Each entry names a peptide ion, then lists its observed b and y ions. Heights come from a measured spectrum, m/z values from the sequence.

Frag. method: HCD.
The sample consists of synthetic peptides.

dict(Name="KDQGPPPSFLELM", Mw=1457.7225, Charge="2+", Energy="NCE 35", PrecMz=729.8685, mz=[150.058,244.129,263.142,312.161,372.188,404.203,429.209,477.738,505.269,526.262,534.280,598.801,623.315,655.343,720.367,807.400,836.422,933.475,954.468,1030.528,1067.552,1196.595], intensity=[71,9,83,5,7,6,13,10,3,19,12,8,13,4,4,34,3,10,100,7,43,71], label=["y1+","b2+","y2+","b6++","b3+","b8++","b4+","b9++","y4+","b5+","b10++","b11++","b6+","b12++","b7+","b8+","y7+","y8+","b9+","y9+","b10+","b11+"])

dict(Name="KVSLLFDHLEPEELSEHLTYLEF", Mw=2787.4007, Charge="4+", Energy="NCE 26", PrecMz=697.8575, mz=[166.086,228.171,295.129,527.308,591.830,668.674,706.369,740.051,769.398,785.408,794.406,832.100,869.457,875.115,1002.507,1109.573,1182.652,1191.105,1247.647], intensity=[100,3,7,5,21,7,8,33,4,12,21,11,3,24,4,7,9,7,4], label=["y1+","b2+","y2+","b9++","b10++","b17+++","b18+++","b19+++","b13++","y6+","b20+++","b21+++","b15++","b22+++","b17++","b19++","b10+","b20++","b21++"])

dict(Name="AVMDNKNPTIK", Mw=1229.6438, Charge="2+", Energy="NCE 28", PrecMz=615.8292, mz=[147.113,171.113,260.197,302.153,361.245,387.184,407.743,417.180,458.297,465.256,486.234,530.776,572.340,580.311,659.318,700.435,773.361,814.478,929.505,971.461,1060.546,1084.546], intensity=[21,37,12,3,3,4,10,3,26,18,2,100,17,19,4,10,15,19,39,10,62,9], label=["y1+","b2+","y2+","b3+","y3+","b7++","y7++","b4+","y4+","y8++","b9++","y9++","y5+","y10++","b6+","y6+","b7+","y7+","y8+","b9+","y9+","b10+"])